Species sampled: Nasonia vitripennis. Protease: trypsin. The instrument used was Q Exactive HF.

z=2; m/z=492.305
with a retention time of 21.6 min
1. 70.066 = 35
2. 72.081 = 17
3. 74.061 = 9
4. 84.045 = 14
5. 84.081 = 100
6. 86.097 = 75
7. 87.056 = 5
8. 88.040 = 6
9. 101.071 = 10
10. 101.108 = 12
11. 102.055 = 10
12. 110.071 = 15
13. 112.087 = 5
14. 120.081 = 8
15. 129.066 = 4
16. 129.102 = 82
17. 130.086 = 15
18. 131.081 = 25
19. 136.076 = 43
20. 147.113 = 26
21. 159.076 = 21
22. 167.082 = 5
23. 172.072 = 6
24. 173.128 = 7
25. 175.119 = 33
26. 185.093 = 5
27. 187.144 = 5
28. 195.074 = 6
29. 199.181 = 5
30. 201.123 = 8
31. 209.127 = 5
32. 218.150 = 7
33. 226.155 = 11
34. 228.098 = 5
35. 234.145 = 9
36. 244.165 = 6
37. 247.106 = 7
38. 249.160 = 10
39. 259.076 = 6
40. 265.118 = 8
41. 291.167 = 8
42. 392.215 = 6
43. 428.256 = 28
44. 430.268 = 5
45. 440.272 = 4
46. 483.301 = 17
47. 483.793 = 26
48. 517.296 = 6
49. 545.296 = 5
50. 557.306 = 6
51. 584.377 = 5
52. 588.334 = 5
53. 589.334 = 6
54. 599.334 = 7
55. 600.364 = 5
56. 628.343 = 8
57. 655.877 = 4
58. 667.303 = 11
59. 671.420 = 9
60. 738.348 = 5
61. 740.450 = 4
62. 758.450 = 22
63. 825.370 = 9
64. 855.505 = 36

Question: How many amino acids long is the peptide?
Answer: 9 residues long.

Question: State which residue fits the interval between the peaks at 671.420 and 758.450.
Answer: Taking the difference yields 87.030, in agreement with serine (S), residue mass 87.032.

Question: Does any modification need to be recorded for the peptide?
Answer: The answer is no.

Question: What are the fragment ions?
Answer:
y1 +R 175.119
y6 671.420
y7 +S 758.450
y8 +P 855.505
y8++ 428.256
b2 +KP 226.155
b2-NH3 209.127
a1 101.108
prec-H2O++ 483.301
prec-NH3++ 483.793
immonium P 70.066
immonium Q-NH3 84.045
immonium K-NH3 84.081
immonium L/I 86.097
immonium Q 101.071
immonium R-NH3 112.087

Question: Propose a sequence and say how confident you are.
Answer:
  KPSAQLALR | 0.99

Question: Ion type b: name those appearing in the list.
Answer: b2.

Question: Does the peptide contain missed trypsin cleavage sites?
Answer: Missed cleavages: none.

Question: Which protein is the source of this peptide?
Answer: RRM domain-containing protein (A0A7M7QUH8), residues 338 to 346; number of other genes with the same peptide: 3.